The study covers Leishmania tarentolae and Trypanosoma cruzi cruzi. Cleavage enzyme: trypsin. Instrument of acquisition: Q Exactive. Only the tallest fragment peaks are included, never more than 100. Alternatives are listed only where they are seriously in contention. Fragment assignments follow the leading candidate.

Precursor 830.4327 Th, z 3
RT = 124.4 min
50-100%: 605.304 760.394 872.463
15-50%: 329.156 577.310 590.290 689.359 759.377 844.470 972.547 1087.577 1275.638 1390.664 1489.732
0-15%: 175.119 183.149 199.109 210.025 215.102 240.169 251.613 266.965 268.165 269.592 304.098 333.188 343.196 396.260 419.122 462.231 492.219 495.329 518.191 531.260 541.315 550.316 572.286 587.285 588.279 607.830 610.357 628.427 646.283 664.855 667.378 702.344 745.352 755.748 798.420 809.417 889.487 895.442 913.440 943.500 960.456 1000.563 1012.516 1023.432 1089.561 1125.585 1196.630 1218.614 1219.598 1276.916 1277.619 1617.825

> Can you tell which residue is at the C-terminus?
That is arginine (R).

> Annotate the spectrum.
175.119 is y1 +R | 333.188 is y3 +GT | 462.231 is y4 +E | 590.290 is y5 +Q | 689.359 is y6 +V | 760.394 is y7 +A | 972.547 is y9 +VL | 1087.577 is y10 +D | 1218.614 is y11 +M | 1275.638 is y12 +G | 1390.664 is y13 +D | 1489.732 is y14 +V | 1617.825 is y15 +K | 809.417 is y15(2+) | 329.156 is b3 +RGD | 492.219 is b4 +Y | 605.304 is b5 +I | 759.377 is b7 +PG | 872.463 is b8 +I | 1000.563 is b9 +K | 550.316 is b10(2+) +V | 607.830 is b11(2+) +D | 588.279 is b5-NH3 | 541.315 is b10-H2O(2+) | 577.310 is a5 | 844.470 is a8 | 215.102 is VD internal | 268.165 is IPG internal | 304.098 is DGM internal | 343.196 is KVD internal | 396.260 is PGIK internal | 419.122 is DGMD internal | 495.329 is PGIKV internal | 610.357 is PGIKVD internal

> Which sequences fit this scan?
#1 RGDYIPGIKVDGMDVLAVQEGTR: 99%

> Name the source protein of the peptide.
pyruvate dehydrogenase (acetyl-transferring) (LtaPh_1813400, A0A640KF87, Leishmania tarentolae), residues 236 to 258.

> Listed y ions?
y1, y3, y4, y5, y6, y7, y9, y10, y11, y12, y13, y14 and y15.